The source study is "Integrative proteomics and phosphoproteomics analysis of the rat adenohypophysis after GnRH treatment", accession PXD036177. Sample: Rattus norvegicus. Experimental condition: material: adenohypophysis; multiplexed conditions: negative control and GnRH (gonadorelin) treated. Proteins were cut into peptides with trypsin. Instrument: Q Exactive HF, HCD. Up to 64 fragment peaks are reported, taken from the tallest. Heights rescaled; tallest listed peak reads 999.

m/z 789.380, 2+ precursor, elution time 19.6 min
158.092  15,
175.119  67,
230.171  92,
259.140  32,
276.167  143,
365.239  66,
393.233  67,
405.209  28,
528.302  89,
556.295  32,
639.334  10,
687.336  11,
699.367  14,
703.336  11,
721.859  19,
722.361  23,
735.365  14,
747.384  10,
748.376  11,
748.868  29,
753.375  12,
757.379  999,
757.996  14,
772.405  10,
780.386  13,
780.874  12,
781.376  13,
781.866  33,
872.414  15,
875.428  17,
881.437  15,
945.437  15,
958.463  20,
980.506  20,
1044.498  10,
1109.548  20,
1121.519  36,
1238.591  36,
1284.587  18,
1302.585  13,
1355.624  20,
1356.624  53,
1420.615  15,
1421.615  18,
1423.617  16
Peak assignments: {"158.092": "y(1)-NH3", "175.119": "y(1)", "230.171": "intact tag", "259.140": "y(2)-NH3", "276.167": "y(2)", "365.239": "a(1)", "393.233": "b(1)", "405.209": "y(3)", "528.302": "a(2)", "556.295": "b(2)", "639.334": "b(3)-CH4SO", "703.336": "b(3)", "753.375": "b(4)-CH4SO", "757.379": "precursor-CH4SO++", "780.874": "precursor-NH3++", "781.376": "precursor-NH3++ iso1", "875.428": "y(7)", "881.437": "b(5)-CH4SO", "945.437": "b(5)", "958.463": "y(8)-CH4SO", "980.506": "b(6)-CH4SO", "1044.498": "b(6)", "1109.548": "b(7)-CH4SO", "1121.519": "y(9)-CH4SO", "1238.591": "b(8)-CH4SO", "1284.587": "b(8)-H2O", "1302.585": "b(8)"}
Plausible peptides: {"[TMT6plex]-YYM[Oxidation]NQVEETR": "99%"}
Chemical formula: C65[13C]4H105N16[15N]O23S
Calculated mass: 1576.7394 Da
Explained intensity: 85%
Bond coverage: 8 of 9
Protein match: Thimet oligopeptidase (Thop1, P24155)
Protein's organism: Rattus norvegicus
Precursor neutral mass: 1576.745 Da